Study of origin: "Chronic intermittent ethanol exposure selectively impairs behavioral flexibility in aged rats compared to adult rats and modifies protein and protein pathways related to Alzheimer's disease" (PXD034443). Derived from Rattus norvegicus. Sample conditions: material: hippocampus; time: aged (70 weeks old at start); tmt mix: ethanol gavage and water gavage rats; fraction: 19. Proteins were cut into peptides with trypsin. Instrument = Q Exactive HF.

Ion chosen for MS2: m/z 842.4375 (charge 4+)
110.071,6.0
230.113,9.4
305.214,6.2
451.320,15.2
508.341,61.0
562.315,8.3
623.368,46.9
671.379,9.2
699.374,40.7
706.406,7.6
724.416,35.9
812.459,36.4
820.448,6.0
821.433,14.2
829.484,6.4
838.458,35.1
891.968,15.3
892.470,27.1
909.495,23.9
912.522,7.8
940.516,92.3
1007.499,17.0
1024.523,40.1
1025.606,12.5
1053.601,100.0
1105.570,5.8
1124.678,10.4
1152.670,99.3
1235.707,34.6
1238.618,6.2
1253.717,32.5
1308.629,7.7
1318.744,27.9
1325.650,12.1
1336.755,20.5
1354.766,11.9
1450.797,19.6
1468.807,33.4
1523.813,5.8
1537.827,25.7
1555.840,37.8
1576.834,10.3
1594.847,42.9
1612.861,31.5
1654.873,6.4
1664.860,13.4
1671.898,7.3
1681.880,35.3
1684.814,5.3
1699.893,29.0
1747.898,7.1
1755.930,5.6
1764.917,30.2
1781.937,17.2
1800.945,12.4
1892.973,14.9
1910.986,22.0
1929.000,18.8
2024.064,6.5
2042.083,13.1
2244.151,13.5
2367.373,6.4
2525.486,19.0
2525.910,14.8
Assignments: 451.32: y1, 508.34: y2, 623.37: y3, 724.42: y4, 838.46: y5, 909.50: y6, 1024.52: y7, 1238.62: y9, 1325.65: y10, 562.32: b2, 699.37: b3, 812.46: b4, 940.52: b5, 1053.60: b6, 1152.67: b7, 1253.72: b8, 1354.77: b9, 1468.81: b10, 1555.84: b11, 1612.86: b12, 1699.89: b13, 1800.95: b14, 1929.00: b15, 2042.08: b16, 2244.15: b18, 706.41: y4-H2O, 820.45: y5-H2O, 821.43: y5-NH3, 892.47: y6-NH3, 1007.50: y7-NH3, 1105.57: y8-H2O, 1308.63: y10-NH3, 1235.71: b8-H2O, 1336.76: b9-H2O, 1450.80: b10-H2O, 1537.83: b11-H2O, 1594.85: b12-H2O, 1681.88: b13-H2O, 891.97: b14-H2O^2, 1910.99: b15-H2O, 2024.06: b16-H2O, 671.38: a3, 912.52: a5, 1025.61: a6, 1124.68: a7, 1671.90: a13, 230.11: internal-TQ, 110.07: immonium H, 305.21: cleaved tag
Match: [TMTpro]-QEHLQLVTTNSGSTQLSDVDANTDGK[TMTpro]
Certainty: almost certain
Modified residues: a TMTpro tag on the N-terminus and a TMTpro tag on K26
Calculated monoisotopic mass: 3365.7196 Da
Explained intensity: 87%
Bonds covered: 24 of 25
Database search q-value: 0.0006
Protein: TP53-binding protein 1 (Tp53bp1, F1M842)
Species: Rattus norvegicus
Order not shown by the fragments: Q1-E2